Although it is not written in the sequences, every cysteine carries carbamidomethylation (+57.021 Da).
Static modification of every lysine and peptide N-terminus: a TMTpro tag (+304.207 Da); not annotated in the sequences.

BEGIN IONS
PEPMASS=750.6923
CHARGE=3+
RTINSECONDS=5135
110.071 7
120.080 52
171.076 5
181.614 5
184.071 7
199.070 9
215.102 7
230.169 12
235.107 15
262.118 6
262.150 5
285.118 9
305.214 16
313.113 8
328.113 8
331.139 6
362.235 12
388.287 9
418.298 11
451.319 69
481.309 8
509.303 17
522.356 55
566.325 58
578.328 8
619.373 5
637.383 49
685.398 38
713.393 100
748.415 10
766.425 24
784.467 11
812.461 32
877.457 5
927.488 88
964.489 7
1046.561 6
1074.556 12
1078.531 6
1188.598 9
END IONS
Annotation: 713.393 -> b4, 927.488 -> b6, 451.319 -> y1, 566.325 -> b3, 522.356 -> y2, 120.080 -> imm(F), 637.383 -> y3, 685.398 -> a4, 812.461 -> b5, 766.425 -> y4, 509.303 -> b2, 305.214 -> tag ion, 1074.556 -> b7, 362.235 -> b1, 784.467 -> a5, 748.415 -> y4-H2O, 1188.598 -> b8, 481.309 -> a2, 215.102 -> int. VD, 964.489 -> y6-H3PO4, 1046.561 -> a7, 1078.531 -> y7-H3PO4, 262.118 -> int. FN, 619.373 -> y3-H2O, 877.457 -> y5-H2O
Match: GFGFVDFNS[Phospho]EEDAK
Conf.: almost certain, 99%
Mods: phosphorylation on S9
Chemical formula: C86[13C]14H147N18[15N]4O34P
Calculated monoisotopic mass: 2249.0539 Da
Error: +0.5 ppm
Cleavages seen: 12 of 13
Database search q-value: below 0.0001
Organism: Homo sapiens
Precursor neutral mass: 2249.055 Da
Residues the ladder does not order: S9-E10

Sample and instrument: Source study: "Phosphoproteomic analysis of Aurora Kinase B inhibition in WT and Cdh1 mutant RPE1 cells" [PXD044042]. Sample organism: Homo sapiens. Protein digestion was performed with trypsin. Precursors were fragmented using HCD; instrument: Orbitrap Eclipse.